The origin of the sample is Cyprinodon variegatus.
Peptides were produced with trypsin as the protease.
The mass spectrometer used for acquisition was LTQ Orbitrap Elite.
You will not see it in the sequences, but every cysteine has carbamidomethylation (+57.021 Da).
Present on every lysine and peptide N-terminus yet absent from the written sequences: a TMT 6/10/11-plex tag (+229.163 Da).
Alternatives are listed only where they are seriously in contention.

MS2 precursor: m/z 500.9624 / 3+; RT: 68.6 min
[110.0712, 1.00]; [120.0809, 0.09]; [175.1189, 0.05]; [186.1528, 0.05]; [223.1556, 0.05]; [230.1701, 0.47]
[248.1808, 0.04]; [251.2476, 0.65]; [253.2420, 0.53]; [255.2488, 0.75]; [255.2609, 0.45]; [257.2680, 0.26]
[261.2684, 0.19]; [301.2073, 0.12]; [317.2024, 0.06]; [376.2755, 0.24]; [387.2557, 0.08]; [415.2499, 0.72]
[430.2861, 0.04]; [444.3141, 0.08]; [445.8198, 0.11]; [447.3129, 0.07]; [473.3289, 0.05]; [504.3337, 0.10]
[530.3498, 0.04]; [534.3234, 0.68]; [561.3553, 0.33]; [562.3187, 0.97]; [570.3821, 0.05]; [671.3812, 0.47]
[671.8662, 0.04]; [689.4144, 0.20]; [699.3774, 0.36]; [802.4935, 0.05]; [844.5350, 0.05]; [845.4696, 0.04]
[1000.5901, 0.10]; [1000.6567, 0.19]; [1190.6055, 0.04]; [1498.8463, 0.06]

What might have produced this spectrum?
ANFHIQGGAK [0.99]

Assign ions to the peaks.
376.2755 [y1], 447.3129 [y2], 504.3337 [y3], 561.3553 [y4], 689.4144 [y5], 802.4935 [y6], 301.2073 [b1], 415.2499 [b2], 562.3187 [b3], 699.3774 [b4], 430.2861 [y2-NH3], 387.2557 [a2], 534.3234 [a3], 671.3812 [a4], 110.0712 [H immonium], 120.0809 [F immonium], 230.1701 [intact tag]